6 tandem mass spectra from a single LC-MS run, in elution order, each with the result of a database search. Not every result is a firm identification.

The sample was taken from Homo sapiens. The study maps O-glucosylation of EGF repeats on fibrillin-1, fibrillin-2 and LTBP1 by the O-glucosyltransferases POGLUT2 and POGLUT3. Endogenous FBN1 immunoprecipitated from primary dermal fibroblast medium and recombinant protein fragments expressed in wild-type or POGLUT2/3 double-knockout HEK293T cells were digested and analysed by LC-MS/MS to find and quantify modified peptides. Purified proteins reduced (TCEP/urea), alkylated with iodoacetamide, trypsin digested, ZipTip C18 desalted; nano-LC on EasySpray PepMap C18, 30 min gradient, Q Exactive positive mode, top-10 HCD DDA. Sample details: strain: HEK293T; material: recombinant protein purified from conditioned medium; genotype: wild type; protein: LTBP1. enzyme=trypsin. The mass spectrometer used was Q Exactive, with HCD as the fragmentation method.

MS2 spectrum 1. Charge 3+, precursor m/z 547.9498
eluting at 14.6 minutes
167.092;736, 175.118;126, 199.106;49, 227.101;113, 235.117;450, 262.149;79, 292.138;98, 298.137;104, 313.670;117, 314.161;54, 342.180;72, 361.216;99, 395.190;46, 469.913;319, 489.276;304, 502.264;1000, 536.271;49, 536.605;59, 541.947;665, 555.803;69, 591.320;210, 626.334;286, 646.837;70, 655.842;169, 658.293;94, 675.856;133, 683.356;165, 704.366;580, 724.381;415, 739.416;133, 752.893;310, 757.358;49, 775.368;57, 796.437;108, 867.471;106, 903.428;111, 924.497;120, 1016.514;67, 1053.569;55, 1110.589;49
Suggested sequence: none found

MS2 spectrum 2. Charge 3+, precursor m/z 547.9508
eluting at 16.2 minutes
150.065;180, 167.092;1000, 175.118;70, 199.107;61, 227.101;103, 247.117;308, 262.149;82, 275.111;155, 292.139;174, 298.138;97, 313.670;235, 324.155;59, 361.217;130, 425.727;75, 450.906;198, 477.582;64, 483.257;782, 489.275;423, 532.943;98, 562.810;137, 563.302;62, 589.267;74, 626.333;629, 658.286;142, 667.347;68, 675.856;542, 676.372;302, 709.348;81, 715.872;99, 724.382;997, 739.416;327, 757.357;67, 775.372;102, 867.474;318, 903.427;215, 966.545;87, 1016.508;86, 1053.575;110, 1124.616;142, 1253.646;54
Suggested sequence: H(+57.02)PPEASVQIHQVSR
Certainty: 85%
Assigned peaks:
167.092: a1
175.118: y1
199.107: internal-PE-CO
227.101: internal-PE
262.149: y2
292.139: b2
298.138: internal-PEA
313.670: y5++
324.155: internal-PPE
361.217: y3
425.727: y7-NH3++
450.906: y12+++
483.257: y13+++
489.275: y4
562.810: y10++
589.267: b5
626.333: y5
658.286: b6-H2O
667.347: y12-NH3++
675.856: y12++
715.872: y13-NH3++
724.382: y13++
739.416: y6
757.357: b7-H2O
775.372: b7
867.474: y7
903.427: b8
966.545: y8
1016.508: b9
1053.575: y9
1124.616: y10
1253.646: y11

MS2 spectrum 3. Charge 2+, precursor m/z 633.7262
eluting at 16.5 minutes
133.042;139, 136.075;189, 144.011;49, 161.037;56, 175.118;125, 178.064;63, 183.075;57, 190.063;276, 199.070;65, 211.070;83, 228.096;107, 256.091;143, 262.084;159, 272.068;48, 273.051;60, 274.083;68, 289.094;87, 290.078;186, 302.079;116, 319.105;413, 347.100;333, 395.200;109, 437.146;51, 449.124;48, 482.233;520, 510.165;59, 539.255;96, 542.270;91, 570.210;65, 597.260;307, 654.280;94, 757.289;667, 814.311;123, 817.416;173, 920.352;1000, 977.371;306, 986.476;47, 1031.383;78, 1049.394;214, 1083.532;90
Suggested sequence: (+57.02)-C(+57.02)EYC(+57.02)DSGYR
Certainty: 75%
Assigned peaks:
133.042: imm(C(cam))
136.075: imm(Y)
175.118: y1
190.063: a1
319.105: a2
347.100: b2
395.200: y3
482.233: y4
510.165: b3
597.260: y5
757.289: y6
920.352: y7
1031.383: y8-H2O
1049.394: y8

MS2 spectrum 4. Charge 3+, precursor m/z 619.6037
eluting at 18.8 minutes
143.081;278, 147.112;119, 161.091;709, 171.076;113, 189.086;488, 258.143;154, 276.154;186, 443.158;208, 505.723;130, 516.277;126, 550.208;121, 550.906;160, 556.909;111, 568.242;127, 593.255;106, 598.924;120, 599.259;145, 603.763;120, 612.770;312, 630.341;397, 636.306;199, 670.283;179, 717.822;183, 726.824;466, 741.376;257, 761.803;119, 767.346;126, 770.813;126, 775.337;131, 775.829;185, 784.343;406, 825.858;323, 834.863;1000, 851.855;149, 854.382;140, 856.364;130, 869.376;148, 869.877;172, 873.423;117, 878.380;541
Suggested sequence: TSTDLDVDVDQPKEEK, carrying a calcium ion in place of two protons (+37.947 Da) at an undetermined site
Certainty: 90%
Assigned peaks:
147.112: y1
161.091: a2
171.076: b2-H2O
189.086: b2
258.143: y2-H2O
276.154: y2
556.909: y14+++
603.763: y10-H2O++
612.770: y10++
630.341: y5
670.283: y11++
717.822: y12-H2O++
726.824: y12++
741.376: y6-NH3
775.337: y13-H2O++
775.829: y13-NH3++
784.343: y13++
825.858: y14-H2O++
834.863: y14++
869.376: y15-H2O++
869.877: y15-H2O++ iso1
873.423: y7
878.380: y15++

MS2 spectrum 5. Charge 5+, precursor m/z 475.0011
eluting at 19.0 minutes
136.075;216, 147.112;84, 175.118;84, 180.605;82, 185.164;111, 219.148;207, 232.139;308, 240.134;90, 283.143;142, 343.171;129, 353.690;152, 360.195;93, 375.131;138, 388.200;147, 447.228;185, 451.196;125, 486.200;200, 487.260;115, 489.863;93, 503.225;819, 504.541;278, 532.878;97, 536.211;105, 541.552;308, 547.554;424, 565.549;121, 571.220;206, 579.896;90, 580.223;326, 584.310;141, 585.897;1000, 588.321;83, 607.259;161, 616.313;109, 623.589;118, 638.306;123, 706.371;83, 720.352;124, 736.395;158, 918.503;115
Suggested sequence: no peptide assigned

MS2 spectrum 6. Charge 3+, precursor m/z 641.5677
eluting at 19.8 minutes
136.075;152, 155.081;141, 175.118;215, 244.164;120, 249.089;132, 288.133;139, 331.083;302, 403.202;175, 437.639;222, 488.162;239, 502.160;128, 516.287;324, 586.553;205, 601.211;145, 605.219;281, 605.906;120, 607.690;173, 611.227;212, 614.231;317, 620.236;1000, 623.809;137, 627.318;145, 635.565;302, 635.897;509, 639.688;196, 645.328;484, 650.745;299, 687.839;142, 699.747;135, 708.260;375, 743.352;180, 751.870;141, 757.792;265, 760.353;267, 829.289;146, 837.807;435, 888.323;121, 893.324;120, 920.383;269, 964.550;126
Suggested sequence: unassigned